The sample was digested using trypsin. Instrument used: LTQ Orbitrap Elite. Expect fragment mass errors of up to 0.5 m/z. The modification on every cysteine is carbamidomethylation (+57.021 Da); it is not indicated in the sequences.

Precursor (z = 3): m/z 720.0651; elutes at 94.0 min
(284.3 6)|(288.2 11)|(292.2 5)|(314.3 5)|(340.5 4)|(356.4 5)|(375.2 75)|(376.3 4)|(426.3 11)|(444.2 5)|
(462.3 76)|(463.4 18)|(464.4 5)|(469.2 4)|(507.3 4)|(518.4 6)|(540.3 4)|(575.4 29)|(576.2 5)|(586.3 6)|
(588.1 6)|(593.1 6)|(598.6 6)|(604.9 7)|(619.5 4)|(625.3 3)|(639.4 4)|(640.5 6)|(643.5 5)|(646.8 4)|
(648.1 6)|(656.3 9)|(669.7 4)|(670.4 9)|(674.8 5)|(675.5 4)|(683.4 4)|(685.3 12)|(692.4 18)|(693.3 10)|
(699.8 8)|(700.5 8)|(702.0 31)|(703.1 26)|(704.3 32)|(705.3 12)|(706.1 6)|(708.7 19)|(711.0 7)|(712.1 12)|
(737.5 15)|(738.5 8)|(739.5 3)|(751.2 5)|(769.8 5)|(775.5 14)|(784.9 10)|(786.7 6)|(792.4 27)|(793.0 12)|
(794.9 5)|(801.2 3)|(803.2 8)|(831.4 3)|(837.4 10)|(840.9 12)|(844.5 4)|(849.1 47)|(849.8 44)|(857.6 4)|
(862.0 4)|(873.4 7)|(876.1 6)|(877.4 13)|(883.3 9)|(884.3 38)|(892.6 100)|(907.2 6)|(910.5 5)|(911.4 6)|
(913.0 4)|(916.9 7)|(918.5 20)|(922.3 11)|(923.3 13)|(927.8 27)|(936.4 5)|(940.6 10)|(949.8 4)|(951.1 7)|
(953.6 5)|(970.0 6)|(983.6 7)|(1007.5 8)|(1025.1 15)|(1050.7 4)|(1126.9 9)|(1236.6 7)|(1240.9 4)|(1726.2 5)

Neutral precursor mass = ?
Using (m/z − 1.00728) × 3, the mass is 2157.173 Da.

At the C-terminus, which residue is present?
Residue: arginine (R).

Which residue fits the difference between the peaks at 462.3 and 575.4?
Peak-to-peak difference 113.1; matches leucine or isoleucine (L/I), residue mass 113.1.

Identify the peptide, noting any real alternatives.
KINLGPEIEELFAELSSIR, 99%

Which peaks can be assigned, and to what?
  288.2 y_2
  375.2 y_3
  462.3 y_4
  575.4 y_5
  704.3 y_6
  775.5 y_7
  518.4 y_9^2
  356.4 b_3
  1236.6 b_11
  692.4 b_12^2
  792.4 b_14^2
  849.1 b_15^2
  892.6 b_16^2
  444.2 y_4-18
  683.4 b_12-18^2
  983.6 b_18-18^2
  376.3 y_3+i
  463.4 y_4+i
  576.2 y_5+i
  705.3 y_6+i

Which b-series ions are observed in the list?
b3, b11, b12, b14, b15 and b16.

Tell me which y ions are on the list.
y2, y3, y4, y5, y6, y7 and y9.

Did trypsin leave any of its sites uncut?
Total missed: 1 (after K1).

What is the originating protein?
Prokaryotic-type class I peptide chain release factors domain-containing protein (Tb10.70.7440, Q38CG3), residues 183 to 201.